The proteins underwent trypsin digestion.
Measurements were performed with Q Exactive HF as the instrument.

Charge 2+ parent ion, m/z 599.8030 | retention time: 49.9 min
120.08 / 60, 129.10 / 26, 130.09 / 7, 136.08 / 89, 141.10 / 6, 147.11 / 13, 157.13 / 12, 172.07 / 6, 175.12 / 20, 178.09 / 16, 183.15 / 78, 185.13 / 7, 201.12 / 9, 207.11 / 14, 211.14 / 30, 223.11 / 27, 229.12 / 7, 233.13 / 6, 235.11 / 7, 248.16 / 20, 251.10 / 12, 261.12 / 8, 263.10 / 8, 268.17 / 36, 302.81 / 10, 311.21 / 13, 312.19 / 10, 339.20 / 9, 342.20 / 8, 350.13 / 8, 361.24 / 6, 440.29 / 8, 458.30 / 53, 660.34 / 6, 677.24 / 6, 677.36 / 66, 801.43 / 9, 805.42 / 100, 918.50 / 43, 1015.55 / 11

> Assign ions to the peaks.
147.11 -> y1, 248.16 -> y2, 361.24 -> y3, 458.30 -> y4, 801.43 -> y7, 251.10 -> b2, 129.10 -> y1-H2O, 130.09 -> y1-NH3, 440.29 -> y4-H2O, 223.11 -> a2, 312.19 -> internal PLT, 350.13 -> internal SFD, 120.08 -> immonium F, 136.08 -> immonium Y

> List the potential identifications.
YSFDVEPLTK [0.99]

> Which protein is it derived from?
Uncharacterized protein (ALT_7902, A0AAN4TDK9, Aspergillus lentulus), residues 117 to 126; it is shared, with other genes numbering 2.

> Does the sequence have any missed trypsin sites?
Missed cleavages: none.